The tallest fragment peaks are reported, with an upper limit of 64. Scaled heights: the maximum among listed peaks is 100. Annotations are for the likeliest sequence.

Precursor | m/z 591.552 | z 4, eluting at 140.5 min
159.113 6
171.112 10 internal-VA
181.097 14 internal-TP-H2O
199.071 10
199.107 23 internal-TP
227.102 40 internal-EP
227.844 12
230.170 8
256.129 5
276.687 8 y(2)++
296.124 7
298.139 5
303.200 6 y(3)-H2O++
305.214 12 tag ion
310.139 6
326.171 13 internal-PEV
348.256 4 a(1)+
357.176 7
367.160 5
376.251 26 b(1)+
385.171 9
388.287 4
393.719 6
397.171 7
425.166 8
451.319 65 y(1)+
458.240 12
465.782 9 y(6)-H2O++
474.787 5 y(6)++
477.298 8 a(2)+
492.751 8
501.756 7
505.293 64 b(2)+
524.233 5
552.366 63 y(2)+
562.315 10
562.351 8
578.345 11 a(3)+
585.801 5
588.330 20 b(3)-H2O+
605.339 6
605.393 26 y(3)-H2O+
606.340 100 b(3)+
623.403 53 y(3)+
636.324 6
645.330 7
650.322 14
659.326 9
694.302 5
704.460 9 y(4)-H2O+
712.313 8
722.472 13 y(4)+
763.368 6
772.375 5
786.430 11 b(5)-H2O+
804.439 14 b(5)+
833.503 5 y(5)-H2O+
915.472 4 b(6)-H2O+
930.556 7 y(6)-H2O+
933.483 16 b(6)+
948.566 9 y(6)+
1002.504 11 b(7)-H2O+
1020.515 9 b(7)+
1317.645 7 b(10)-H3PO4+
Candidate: [+304.2071]-AETPTESVS[+79.9663]EPEVATK[+304.2071] 0.75; or [+304.2071]-AETPTES[+79.9663]VSEPEVATK[+304.2071] 0.20
Same sequence; the site is what is uncertain.
From protein: DNA ligase 1 (LIG1, P18858)
Taxon: Homo sapiens
Measured neutral mass: 2362.179 Da

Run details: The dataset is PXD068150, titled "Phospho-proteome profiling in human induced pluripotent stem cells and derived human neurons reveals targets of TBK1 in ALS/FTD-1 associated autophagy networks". Derived from Homo sapiens. Experimental condition: method: TMTpro 18-plex, Orbitrap HCD MS2. Enzyme used for proteolysis: trypsin. Fragmentation method: HCD.